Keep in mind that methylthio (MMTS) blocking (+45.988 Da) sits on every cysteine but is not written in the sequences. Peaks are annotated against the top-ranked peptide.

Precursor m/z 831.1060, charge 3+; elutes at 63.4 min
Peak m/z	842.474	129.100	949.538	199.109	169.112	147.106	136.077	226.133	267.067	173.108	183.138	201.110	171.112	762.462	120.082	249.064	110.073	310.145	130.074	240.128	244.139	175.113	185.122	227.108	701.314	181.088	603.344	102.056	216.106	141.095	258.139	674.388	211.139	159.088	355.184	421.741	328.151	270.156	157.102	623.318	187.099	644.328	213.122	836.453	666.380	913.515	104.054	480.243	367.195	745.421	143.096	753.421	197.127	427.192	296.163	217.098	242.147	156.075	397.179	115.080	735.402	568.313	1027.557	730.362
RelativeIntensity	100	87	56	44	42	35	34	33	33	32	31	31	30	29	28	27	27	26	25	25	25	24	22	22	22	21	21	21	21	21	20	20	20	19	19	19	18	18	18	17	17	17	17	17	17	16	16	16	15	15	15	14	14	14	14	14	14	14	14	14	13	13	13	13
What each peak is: y9 = 842.474 | b10 = 949.538 | y6 = 603.344 | imm(E) = 102.056 | y7 = 674.388 | y9++ = 421.741 | b7 = 666.380 | y10 = 913.515 | y8 = 745.421 | b8 = 753.421 | b8-H2O = 735.402 | y11 = 1027.557
Top candidate: LPPTASVSPVPTESTNAPAAGSAIQK - fairly high, 90%
PTMs: none
Chemical formula: C108H179N29O38
Matched intensity: 21%
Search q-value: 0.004
Protein: Nucleic acid binding protein (LOC102601596, M1CKN2)

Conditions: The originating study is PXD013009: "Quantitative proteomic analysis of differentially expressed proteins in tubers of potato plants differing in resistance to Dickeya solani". The origin of the sample is Solanum tuberosum. Recorded for this sample: material: tuber tissue. The protease here was trypsin. Analysis was carried out on Q Exactive.